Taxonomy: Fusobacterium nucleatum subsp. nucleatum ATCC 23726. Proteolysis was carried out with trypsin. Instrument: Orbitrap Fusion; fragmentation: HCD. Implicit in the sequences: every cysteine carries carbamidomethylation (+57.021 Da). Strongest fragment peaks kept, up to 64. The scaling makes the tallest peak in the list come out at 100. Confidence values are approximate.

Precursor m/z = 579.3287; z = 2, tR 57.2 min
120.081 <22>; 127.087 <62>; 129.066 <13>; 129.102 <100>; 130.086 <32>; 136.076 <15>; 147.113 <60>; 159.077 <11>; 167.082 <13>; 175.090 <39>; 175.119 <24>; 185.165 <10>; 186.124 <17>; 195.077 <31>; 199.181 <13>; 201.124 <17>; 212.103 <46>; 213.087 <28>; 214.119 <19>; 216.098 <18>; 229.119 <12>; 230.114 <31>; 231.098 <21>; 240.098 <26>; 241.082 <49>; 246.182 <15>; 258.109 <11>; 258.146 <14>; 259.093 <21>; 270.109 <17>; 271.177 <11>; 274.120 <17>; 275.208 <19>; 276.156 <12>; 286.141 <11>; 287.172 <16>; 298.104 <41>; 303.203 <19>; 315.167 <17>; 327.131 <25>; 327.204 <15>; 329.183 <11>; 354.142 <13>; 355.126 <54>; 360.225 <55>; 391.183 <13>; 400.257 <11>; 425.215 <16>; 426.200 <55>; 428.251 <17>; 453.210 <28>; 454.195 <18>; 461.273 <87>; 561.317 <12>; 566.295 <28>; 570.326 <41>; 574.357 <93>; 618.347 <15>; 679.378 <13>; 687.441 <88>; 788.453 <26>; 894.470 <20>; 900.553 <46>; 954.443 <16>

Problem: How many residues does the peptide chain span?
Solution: Length: 12 residues.

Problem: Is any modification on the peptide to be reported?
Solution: No modification to report.

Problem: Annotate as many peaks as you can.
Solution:
m/z 147.113: y1
m/z 246.182: y2
m/z 303.203: y3
m/z 360.225: y4
m/z 461.273: y5
m/z 574.357: y6
m/z 687.441: y7
m/z 900.553: y10
m/z 258.109: b2
m/z 129.102: y1-H2O
m/z 130.086: y1-NH3
m/z 240.098: b2-H2O
m/z 241.082: b2-NH3
m/z 298.104: b3-NH3
m/z 354.142: b4-H2O
m/z 355.126: b4-NH3
m/z 453.210: b5-H2O
m/z 454.195: b5-NH3
m/z 566.295: b6-H2O
m/z 679.378: b7-H2O
m/z 894.470: b10-H2O
m/z 230.114: a2
m/z 570.326: precursor-H2O²⁺
m/z 159.077: internal TG
m/z 214.119: internal GGV
m/z 216.098: internal TGG
m/z 315.167: internal TGGV
m/z 327.204: internal GGVI
m/z 329.183: internal LTGG

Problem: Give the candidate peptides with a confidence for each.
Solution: QEGGVILTGGVK
Certainty: 0.99

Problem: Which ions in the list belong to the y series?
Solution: y1, y2, y3, y4, y5, y6, y7 and y10.

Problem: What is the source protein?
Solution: Aldehyde dehydrogenase (NAD) family protein (aldA, D5RD92), residues 346 to 357.

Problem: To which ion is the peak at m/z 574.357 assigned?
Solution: Peak m/z 574.357 -> y6: the last 6 residues (LTGGVK), charge 1+.